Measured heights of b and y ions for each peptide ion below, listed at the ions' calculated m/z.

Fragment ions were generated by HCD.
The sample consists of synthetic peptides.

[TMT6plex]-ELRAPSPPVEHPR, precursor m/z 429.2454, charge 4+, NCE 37
(175.1190 11.0) "y1"
(205.1190 3.0) "y3^2"
(272.1717 21.0) "y2"
(314.7026 6.0) "b3^2"
(350.2212 10.0) "b4^2"
(359.2128 3.0) "b1"
(367.7008 2.0) "y6^2"
(398.7476 2.0) "b5^2"
(409.2306 14.0) "y3"
(416.2272 2.0) "y7^2"
(442.2636 100.0) "b6^2"
(472.2969 1.0) "b2"
(490.7899 2.0) "b7^2"
(538.2732 15.0) "y4"
(539.3163 7.0) "b8^2"
(588.8505 5.0) "b9^2"
(637.3416 7.0) "y5"
(653.3718 5.0) "b10^2"
(734.3944 10.0) "y6"

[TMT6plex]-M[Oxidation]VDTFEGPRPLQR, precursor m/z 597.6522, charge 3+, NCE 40
(175.1190 99.0) "y1"
(257.1608 4.0) "y4^2"
(303.1775 8.0) "y2"
(377.2056 9.0) "b1"
(383.7378 7.0) "y6^2"
(412.2485 100.0) "y7^2"
(416.2616 5.0) "y3"
(476.2740 5.0) "b2"
(476.7698 3.0) "y8^2"
(513.3143 80.0) "y4"
(550.3040 30.0) "y9^2"
(591.3010 12.0) "b3"
(600.8278 59.0) "y10^2"
(658.3413 8.0) "y11^2"
(688.3475 3.0) "b10^2"
(692.3486 15.0) "b4"
(707.8755 17.0) "y12^2"
(823.4897 4.0) "y7"
(839.4171 3.0) "b5"
(968.4597 1.0) "b6"
(1414.7438 2.0) "y12"

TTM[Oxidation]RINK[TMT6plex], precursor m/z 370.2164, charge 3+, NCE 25
(203.1026 11.0) "b2"
(253.6232 2.0) "b4^2"
(376.2757 13.0) "y1"
(380.2556 15.0) "y4^2"
(453.7733 100.0) "y5^2"
(490.3187 16.0) "y2"
(504.2971 78.0) "y6^2"
(506.2391 2.0) "b4"
(603.4027 4.0) "y3"

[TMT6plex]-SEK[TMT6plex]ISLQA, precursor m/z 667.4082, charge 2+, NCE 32
(218.1135 8.0) "y2"
(317.2022 6.0) "b1"
(331.1976 2.0) "y3"
(446.2448 8.0) "b2"
(458.7970 18.0) "b4^2"
(502.3130 42.0) "b5^2"
(558.8551 55.0) "b6^2"
(622.8843 100.0) "b7^2"
(803.5027 3.0) "b3"
(888.5716 5.0) "y6"
(916.5868 4.0) "b4"
(1003.6188 5.0) "b5"
(1017.6142 3.0) "y7"
(1116.7029 6.0) "b6"

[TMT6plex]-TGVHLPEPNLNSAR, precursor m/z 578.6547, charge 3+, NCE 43
(175.1190 10.0) "y1"
(246.1561 2.0) "y2"
(312.6870 19.0) "b4^2"
(331.2179 4.0) "b1"
(333.1881 4.0) "y3"
(369.2290 2.0) "b5^2"
(386.2090 3.0) "y7^2"
(388.2393 29.0) "b2"
(447.2310 5.0) "y4"
(487.3078 100.0) "b3"
(560.3151 6.0) "y5"
(624.3667 26.0) "b4"
(674.3580 7.0) "y6"
(771.4108 31.0) "y7"
(900.4534 3.0) "y8"
(997.5061 13.0) "y9"

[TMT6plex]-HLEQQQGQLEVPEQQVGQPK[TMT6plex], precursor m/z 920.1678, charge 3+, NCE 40
(305.1815 4.0) "b3^2"
(367.2291 31.0) "b1"
(369.2108 12.0) "b4^2"
(376.2757 15.0) "y1"
(433.2401 16.0) "b5^2"
(473.3285 100.0) "y2"
(480.3132 23.0) "b2"
(497.2694 13.0) "b6^2"
(525.7802 16.0) "b7^2"
(589.8094 8.0) "b8^2"
(601.3871 2.0) "y3"
(609.3558 37.0) "b3"
(646.3514 2.0) "b9^2"
(658.4086 28.0) "y4"
(737.4144 32.0) "b4"
(757.4769 11.0) "y5"
(865.4730 27.0) "b5"
(885.5355 3.0) "y6"
(993.5315 12.0) "b6"
(1013.5941 2.0) "y7"
(1050.5530 12.0) "b7"
(1142.6367 1.0) "y8"
(1178.6116 13.0) "b8"
(1239.6895 7.0) "y9"
(1291.6956 5.0) "b9"
(1420.7382 9.0) "b10"
(1519.8066 2.0) "b11"

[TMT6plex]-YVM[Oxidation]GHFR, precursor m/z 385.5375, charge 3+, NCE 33
(175.1190 27.0) "y1"
(230.1268 49.0) "y3^2"
(258.6375 17.0) "y4^2"
(322.1874 71.0) "y2"
(332.1552 3.0) "y5^2"
(381.6894 2.0) "y6^2"
(393.2336 100.0) "b1"
(459.2463 31.0) "y3"
(492.3019 78.0) "b2"
(516.2678 57.0) "y4"
(639.3373 4.0) "b3"
(663.3032 3.0) "y5"
(696.3588 3.0) "b4"

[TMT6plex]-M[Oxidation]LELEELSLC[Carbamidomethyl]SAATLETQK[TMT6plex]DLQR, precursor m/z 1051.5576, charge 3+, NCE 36
(175.1190 50.0) "y1"
(303.1775 7.1) "y2"
(377.2056 21.4) "b1"
(416.2616 100.0) "y3"
(490.2897 7.1) "b2"
(531.2885 21.4) "y4"
(559.3300 28.6) "y7^2"
(619.3323 28.6) "b3"
(680.3933 14.3) "y9^2"
(730.9172 21.4) "y10^2"
(732.4163 28.6) "b4"
(766.4357 28.6) "y11^2"
(845.4703 21.4) "y13^2"
(861.4589 35.7) "b5"
(888.5464 14.3) "y5"
(925.4856 28.6) "y14^2"
(982.0276 14.3) "y15^2"
(990.5015 64.3) "b6"
(1025.5437 28.6) "y16^2"
(1082.0857 14.3) "y17^2"
(1103.5856 28.6) "b7"
(1117.6527 35.7) "y7"
(1146.6069 21.4) "y18^2"
(1190.6176 21.4) "b8"
(1211.1283 21.4) "y19^2"
(1246.6953 42.8) "y8"
(1267.6703 14.3) "y20^2"
(1303.7017 7.1) "b9"
(1332.1917 7.1) "y21^2"
(1359.7793 28.6) "y9"
(1388.7336 7.1) "y22^2"
(1460.8270 28.6) "y10"
(1531.8641 28.6) "y11"
(1602.9012 14.3) "y12"
(1689.9332 14.3) "y13"
(1849.9639 7.1) "y14"